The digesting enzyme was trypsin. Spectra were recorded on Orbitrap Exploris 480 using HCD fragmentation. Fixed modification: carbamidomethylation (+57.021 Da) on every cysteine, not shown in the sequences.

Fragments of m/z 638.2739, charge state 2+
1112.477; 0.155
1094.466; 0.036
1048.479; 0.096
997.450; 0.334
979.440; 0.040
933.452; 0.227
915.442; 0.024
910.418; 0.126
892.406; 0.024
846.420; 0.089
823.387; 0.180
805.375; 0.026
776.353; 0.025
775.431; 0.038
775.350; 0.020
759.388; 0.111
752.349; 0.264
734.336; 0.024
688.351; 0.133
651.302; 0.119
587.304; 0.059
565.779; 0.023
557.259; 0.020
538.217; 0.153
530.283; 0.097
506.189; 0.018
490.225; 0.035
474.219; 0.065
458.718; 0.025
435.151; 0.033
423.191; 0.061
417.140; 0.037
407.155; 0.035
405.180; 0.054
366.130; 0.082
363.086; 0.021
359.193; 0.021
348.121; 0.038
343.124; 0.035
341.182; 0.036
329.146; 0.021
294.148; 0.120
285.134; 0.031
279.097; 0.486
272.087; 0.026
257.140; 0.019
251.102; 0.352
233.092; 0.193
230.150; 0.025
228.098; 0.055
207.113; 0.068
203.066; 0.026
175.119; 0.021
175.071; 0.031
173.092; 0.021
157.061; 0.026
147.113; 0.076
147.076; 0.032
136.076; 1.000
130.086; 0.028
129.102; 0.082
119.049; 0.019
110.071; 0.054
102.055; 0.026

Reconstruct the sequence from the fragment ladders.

Precursor: m/z 638.2739; charge: 2+; neutral mass: 1274.533 Da.

Take water plus a proton (19.018) as the start and read the y series from the C-terminus:
y1 147.113: +128.095 = K
y2 294.148: +147.035 = M(+15.99)
y3 423.191: +129.043 = E
y4 538.217: +115.026 = D
y5 651.302: +113.085 = L/I
y6 752.349: +101.047 = T
y7 823.387: +71.038 = A
y8 910.418: +87.031 = S
y9 997.450: +87.032 = S
y10 1112.477: +115.027 = D
Step from the final y ion to the whole peptide (MH+): 163.06 = Y

b ladder as read from the N-terminus, with a proton (1.007) as the base:
b2 279.097: +278.090 = tentatively D + Y, or F + M, or M + M(+15.99), order unknown
b3 366.130: +87.033 = S

Peptide match YDSSATLDEM(+15.99)K; calc. mass 1274.534 Da. These steps cannot tell L from I.

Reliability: 99%
Peak annotations: imm E at 102.055, y1-H2O at 129.102, y1-NH3 at 130.086, imm Y at 136.076, int(SS-CO) at 147.076, y1 at 147.113, int(SS-H2O) at 157.061, int(AT) at 173.092, int(SS) at 175.071, int(DS) at 203.066, y2-CH4SO at 230.150, a2 at 251.102, b2 at 279.097, y2 at 294.148, b3-H2O at 348.121, y3-CH4SO at 359.193, b3 at 366.130, y3-H2O at 405.180, y3 at 423.191, b4-H2O at 435.151, y4-CH4SO at 474.219, y9-H2O++ at 490.225, b5-H2O at 506.189, y4 at 538.217, y5-CH4SO at 587.304, y5 at 651.302, y6-CH4SO at 688.351, y6-H2O at 734.336, y6 at 752.349, y7-CH4SO at 759.388, y7-H2O at 805.375, y7 at 823.387, y8-CH4SO at 846.420, y8-H2O at 892.406, y8 at 910.418, y9-CH4SO at 933.452, y9-H2O at 979.440, y9 at 997.450, y10-CH4SO at 1048.479, y10-H2O at 1094.466, y10 at 1112.477